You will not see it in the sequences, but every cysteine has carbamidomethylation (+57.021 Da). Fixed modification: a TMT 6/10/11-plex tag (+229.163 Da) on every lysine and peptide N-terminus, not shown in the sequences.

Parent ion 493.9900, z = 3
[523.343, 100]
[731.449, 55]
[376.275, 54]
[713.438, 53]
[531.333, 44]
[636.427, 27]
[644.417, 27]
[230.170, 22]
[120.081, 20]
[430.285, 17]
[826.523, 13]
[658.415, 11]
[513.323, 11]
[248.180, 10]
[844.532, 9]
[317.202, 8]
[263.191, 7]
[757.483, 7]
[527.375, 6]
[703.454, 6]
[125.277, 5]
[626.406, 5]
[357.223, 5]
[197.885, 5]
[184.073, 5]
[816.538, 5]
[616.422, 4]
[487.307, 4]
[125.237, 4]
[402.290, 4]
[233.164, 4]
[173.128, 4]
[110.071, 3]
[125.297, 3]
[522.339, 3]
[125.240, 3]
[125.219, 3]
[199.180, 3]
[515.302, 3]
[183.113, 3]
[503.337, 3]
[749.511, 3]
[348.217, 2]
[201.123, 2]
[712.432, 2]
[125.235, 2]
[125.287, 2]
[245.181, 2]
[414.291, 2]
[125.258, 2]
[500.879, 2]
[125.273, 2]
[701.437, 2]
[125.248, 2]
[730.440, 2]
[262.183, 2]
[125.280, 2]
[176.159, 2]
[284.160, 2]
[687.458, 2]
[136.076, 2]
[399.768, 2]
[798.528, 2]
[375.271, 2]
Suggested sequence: SLTLSLLFK
Estimated confidence: 99%
Theoretical neutral mass: 1478.9478 Da; Precursor mass error: +0.3 ppm; Share of listed intensity explained: 79%; Cleavages seen: 8 of 8; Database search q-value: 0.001; Observed mass: 1478.948 Da; Residues the ladder does not order: none
Ions assigned: 120.081 (imm F), 173.128 (internal LS-CO), 183.113 (internal LS-H2O), 201.123 (internal LS), 230.170 (whole tag), 317.202 (b1), 376.275 (y1), 402.290 (a2), 430.285 (b2), 503.337 (a3), 513.323 (b3-H2O), 523.343 (y2), 531.333 (b3), 616.422 (a4), 626.406 (b4-H2O), 636.427 (y3), 644.417 (b4), 703.454 (a5), 713.438 (b5-H2O), 731.449 (b5), 749.511 (y4), 816.538 (a6), 826.523 (b6-H2O), 844.532 (b6)

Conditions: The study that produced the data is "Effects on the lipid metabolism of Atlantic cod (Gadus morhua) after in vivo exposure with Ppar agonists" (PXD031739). Source organism: Gadus morhua. Sample conditions: material: liver. Digestion: trypsin. How were the spectra acquired? On Q Exactive, using HCD.